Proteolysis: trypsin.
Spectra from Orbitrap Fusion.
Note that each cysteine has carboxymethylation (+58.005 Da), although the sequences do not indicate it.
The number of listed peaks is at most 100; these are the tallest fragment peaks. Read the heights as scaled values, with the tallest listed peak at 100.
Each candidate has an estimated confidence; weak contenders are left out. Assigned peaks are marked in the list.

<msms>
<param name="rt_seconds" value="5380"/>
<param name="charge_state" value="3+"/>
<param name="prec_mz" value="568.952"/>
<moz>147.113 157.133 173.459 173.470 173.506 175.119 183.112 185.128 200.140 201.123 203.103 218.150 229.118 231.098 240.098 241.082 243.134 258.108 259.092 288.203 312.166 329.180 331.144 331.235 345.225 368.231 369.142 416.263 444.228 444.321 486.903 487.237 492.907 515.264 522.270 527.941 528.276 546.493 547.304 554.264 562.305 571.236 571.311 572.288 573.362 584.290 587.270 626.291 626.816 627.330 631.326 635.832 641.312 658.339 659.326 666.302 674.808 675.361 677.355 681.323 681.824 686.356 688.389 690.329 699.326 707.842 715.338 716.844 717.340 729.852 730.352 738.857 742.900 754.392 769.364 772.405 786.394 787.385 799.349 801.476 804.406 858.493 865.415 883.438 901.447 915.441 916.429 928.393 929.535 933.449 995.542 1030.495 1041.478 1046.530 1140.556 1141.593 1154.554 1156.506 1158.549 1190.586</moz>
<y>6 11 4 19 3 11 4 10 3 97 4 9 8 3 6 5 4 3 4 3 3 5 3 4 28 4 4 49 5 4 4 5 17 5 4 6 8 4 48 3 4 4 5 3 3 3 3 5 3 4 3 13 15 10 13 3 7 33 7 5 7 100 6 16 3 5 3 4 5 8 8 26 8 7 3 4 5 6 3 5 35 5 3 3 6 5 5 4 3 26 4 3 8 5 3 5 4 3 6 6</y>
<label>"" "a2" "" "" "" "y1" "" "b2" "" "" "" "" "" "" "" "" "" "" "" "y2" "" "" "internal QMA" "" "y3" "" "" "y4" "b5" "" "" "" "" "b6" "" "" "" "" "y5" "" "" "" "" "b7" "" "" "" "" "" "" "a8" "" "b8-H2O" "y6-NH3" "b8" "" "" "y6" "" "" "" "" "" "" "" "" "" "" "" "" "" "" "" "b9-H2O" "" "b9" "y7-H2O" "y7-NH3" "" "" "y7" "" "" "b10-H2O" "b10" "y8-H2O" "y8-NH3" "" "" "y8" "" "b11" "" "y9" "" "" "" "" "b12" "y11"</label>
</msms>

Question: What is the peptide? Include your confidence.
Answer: LAAGMAGSLEEQMAGLR - 0.99

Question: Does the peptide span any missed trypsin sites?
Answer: Missed sites: 0.

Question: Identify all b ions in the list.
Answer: b2, b5, b6, b7, b8, b9, b10, b11 and b12.